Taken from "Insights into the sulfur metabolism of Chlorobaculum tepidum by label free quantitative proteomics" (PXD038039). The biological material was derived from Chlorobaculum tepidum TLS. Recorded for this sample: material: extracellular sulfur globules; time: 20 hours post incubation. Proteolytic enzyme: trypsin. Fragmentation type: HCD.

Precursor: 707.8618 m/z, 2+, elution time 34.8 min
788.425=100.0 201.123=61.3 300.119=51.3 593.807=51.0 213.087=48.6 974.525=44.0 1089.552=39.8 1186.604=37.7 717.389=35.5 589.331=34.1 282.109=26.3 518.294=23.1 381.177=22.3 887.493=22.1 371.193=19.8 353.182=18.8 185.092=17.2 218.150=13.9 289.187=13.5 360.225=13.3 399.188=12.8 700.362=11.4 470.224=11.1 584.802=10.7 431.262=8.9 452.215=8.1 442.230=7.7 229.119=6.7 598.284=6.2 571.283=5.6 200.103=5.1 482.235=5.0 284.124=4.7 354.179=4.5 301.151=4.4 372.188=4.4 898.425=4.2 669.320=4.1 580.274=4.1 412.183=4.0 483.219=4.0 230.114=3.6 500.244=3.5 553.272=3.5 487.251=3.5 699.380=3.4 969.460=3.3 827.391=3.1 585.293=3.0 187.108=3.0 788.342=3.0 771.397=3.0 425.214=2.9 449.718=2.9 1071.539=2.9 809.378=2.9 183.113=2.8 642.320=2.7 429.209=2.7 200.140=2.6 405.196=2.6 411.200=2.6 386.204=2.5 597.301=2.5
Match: DIPDSVAQASAAAAK
ID confidence: 0.99
Could also be: none
Formula: C59H99N17O23 | Theoretical neutral mass: 1413.7100 Da | Mass error: -0.7 ppm | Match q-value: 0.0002 | From protein: Heterodisulfide reductase, subunit A (hdrA-2, Q8KD11) | Observed mass: 1413.709 Da | Stretches of unproven order: D1-I2, A14-K15
Annotated peaks: y9 788.425; a2 201.123; internal-PDS 300.119; y13^2 593.807; internal-PD 213.087; y11 974.525; y12 1089.552; y13 1186.604; y8 717.389; y7 589.331; internal-PDS-H2O 282.109; y6 518.294; y10 887.493; internal-PD-CO 185.092; y2 218.150; y3 289.187; y4 360.225; internal-PDSV 399.188; y8-NH3 700.362; internal-PDSVA 470.224; y13-H2O^2 584.802; y5 431.262; b2 229.119; internal-PDSVAQ 598.284; internal-AQ 200.103; internal-ASAA 301.151; internal-ASA 230.114; y8-H2O 699.380; y13-NH3^2 585.293; internal-SV 187.108; y9-NH3 771.397; y12-H2O 1071.539; y2-H2O 200.140; y9-NH3^2 386.204